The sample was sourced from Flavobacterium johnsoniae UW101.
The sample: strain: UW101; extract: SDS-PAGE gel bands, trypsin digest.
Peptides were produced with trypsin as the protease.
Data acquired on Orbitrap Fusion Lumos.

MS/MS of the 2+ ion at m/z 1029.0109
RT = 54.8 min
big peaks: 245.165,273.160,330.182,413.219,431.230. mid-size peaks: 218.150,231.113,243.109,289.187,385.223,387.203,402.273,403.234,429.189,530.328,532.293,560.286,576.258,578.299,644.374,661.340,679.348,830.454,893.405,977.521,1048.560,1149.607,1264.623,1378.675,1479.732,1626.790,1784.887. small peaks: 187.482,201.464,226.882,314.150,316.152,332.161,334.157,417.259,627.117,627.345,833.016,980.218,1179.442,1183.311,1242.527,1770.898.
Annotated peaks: 218.150: y2, 243.109: internal NQ, 245.165: a2, 273.160: b2, 289.187: y3, 330.182: b3, 334.157: internal FW, 402.273: y4, 403.234: a4, 413.219: b4-H2O, 429.189: internal WNQ, 431.230: b4, 530.328: y5, 560.286: b5-H2O, 576.258: internal FWNQ, 578.299: b5, 627.345: y6-NH3, 644.374: y6, 661.340: b6-H2O, 679.348: b6, 830.454: y7, 977.521: y8, 1048.560: y9, 1149.607: y10, 1264.623: y11, 1378.675: y12, 1479.732: y13, 1626.790: y14
Plausible peptides:
  (+26)-VFGTFTNDTAFWNQIAAK - 90%
Calculated mass: 2056.0054 Da; Precursor error: +0.9 ppm; Matched intensity: 84%; From protein: cellulase (Fjoh_1022, A5FL64); Organism: Flavobacterium johnsoniae; Order not fixed by the main ion series: V1-F2, A17-K18